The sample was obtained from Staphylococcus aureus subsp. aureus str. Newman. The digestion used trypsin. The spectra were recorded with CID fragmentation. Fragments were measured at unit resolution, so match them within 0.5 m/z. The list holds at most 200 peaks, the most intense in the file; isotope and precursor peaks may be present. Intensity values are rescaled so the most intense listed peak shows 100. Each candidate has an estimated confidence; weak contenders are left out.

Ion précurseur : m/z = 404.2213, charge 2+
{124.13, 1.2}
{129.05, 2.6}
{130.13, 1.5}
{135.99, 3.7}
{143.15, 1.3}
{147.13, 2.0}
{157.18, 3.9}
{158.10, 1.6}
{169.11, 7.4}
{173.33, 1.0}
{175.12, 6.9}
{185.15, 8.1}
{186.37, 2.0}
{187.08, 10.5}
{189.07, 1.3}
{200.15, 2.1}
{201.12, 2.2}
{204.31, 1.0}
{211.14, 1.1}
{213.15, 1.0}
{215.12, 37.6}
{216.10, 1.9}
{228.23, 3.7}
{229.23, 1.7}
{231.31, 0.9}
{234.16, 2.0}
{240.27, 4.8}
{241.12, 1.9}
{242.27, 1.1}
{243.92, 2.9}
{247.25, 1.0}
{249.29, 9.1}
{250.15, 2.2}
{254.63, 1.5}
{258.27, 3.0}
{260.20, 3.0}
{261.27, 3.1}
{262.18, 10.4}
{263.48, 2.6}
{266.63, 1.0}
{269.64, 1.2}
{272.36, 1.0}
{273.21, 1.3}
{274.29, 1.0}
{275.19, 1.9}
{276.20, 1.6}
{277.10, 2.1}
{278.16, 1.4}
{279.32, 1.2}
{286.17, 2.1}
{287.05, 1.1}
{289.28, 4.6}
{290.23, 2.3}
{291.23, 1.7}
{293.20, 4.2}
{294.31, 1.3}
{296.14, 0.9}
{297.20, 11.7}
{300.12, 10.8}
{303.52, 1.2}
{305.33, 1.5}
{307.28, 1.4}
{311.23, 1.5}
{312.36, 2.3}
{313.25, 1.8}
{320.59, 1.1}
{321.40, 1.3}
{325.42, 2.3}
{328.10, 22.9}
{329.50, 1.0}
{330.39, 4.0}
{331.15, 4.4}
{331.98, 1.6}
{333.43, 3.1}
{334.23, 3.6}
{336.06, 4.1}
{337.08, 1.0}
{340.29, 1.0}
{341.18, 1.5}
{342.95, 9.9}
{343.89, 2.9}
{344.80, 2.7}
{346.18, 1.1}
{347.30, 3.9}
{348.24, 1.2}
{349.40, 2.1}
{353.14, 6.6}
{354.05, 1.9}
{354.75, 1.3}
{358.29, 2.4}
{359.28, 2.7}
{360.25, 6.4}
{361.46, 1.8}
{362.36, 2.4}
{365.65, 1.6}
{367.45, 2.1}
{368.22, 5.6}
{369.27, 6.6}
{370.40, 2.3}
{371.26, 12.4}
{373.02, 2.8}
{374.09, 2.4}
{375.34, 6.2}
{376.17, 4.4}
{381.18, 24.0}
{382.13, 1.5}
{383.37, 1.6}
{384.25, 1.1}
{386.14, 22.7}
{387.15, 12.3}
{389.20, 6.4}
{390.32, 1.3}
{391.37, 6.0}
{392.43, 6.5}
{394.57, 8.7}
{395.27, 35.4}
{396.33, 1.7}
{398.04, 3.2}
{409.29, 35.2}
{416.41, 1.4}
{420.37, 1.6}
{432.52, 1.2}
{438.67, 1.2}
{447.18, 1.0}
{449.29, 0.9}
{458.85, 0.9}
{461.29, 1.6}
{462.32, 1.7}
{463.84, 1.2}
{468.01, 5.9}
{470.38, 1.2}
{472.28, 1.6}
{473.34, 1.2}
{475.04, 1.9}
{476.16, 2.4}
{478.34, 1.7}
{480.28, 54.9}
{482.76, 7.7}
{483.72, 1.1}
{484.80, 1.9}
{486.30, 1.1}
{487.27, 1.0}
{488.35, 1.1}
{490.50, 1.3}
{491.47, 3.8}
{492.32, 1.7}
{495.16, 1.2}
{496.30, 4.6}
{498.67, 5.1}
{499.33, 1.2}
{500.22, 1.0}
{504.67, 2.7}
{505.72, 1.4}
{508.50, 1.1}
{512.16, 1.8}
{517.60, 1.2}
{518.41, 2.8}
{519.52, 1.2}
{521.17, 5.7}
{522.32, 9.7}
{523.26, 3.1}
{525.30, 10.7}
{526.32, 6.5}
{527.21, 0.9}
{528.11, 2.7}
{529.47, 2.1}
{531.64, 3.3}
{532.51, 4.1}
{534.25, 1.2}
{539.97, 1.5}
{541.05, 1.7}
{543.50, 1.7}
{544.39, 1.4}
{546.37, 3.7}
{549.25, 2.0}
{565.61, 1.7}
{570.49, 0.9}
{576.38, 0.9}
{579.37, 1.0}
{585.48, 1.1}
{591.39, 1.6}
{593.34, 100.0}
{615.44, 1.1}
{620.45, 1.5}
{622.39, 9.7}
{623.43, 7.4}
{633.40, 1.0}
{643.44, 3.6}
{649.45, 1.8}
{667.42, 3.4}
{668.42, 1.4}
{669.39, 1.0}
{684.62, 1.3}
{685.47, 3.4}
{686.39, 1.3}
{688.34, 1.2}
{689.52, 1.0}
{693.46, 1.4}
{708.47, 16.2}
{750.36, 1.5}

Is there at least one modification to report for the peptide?
Modifications to report: none.

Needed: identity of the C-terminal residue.
Arginine, symbol R.

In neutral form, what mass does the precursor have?
806.428 Da, which is the difference m/z − 1.00728 multiplied by 2.

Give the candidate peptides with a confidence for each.
VDLAFSR
Confidence: almost certain, 99%

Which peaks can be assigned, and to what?
175.12 → y1
187.08 → a2
215.12 → b2
262.18 → y2
297.20 → y5(2+)
300.12 → a3
328.10 → b3
371.26 → a4
381.18 → b4-H2O
382.13 → b4-H2O 13C
395.27 → parent-H2O(2+)
409.29 → y3
480.28 → y4
546.37 → b5
593.34 → y5
708.47 → y6